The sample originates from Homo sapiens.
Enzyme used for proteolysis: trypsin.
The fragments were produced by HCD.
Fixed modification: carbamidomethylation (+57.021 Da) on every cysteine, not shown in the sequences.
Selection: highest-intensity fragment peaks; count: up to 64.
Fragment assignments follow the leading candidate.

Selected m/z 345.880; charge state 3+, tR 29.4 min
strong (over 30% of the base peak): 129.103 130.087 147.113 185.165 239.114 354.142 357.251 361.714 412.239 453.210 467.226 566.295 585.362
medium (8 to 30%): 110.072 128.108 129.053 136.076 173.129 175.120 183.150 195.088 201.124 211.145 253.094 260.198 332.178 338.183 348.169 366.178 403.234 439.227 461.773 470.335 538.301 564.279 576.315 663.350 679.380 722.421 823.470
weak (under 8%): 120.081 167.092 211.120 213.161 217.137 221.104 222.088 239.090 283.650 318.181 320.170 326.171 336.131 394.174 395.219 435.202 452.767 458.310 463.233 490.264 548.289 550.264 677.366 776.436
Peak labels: 147.113 -> y1 | 260.198 -> y2 | 357.251 -> y3 | 470.335 -> y4 | 585.362 -> y5 | 722.421 -> y6 | 361.714 -> y6^2 | 823.470 -> y7 | 412.239 -> y7^2 | 461.773 -> y8^2 | 213.161 -> b2 | 566.295 -> b5 | 283.650 -> b5^2 | 679.380 -> b6 | 776.436 -> b7 | 129.103 -> y1-H2O | 130.087 -> y1-NH3 | 403.234 -> y7-H2O^2 | 452.767 -> y8-H2O^2 | 548.289 -> b5-H2O | 185.165 -> a2 | 538.301 -> a5 | 173.129 -> VT-CO internal | 183.150 -> IP-CO internal | 201.124 -> VT internal | 211.120 -> TH-CO internal | 211.145 -> IP internal | 221.104 -> TH-H2O internal | 239.114 -> TH internal | 253.094 -> HD internal | 320.170 -> VTH-H2O internal | 326.171 -> DIP internal | 336.131 -> THD-H2O internal | 338.183 -> VTH internal | 354.142 -> THD internal | 366.178 -> HDI internal | 453.210 -> VTHD internal | 463.233 -> HDIP internal | 467.226 -> THDI internal | 110.072 -> imm H
Peptide matches:
  IVTHDIPIK (confidence 99%)
Modifications: none
Formula: C48H82N12O13
Theoretical neutral mass: 1034.6124 Da
Intensity explained: 85%
Bond coverage: 8 of 8
From protein: Checkpoint protein HUS1 (HUS1, O60921)
Protein positions: 128-136
Taxon: Homo sapiens
Order not fixed by the main ion series: none